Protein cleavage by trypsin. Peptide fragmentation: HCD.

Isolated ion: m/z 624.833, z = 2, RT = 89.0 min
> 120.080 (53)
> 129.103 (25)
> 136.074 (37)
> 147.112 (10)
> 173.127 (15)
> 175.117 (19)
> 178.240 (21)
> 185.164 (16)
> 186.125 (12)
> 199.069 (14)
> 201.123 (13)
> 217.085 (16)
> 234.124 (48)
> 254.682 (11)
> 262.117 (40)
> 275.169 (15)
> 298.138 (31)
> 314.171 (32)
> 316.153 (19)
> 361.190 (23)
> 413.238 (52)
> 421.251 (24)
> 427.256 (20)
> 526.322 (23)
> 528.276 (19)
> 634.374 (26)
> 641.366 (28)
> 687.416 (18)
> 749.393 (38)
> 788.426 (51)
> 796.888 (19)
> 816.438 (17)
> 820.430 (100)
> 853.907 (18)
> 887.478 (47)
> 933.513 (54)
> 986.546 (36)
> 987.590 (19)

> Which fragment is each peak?
175.12 (y(1)+ +R), 421.25 (y(3)+ +VF), 634.37 (y(5)+ +NV), 749.39 (y(6)+ +D), 820.43 (y(7)+ +A), 933.51 (y(8)+ +L), 217.09 (b(2)+ +ES), 316.15 (b(3)+ +V), 199.07 (b(2)-H2O+), 298.14 (b(3)-H2O+), 120.08 (immonium F)

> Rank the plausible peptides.
  ESVLADNVVFR: 99%

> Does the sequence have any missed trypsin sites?
None were missed.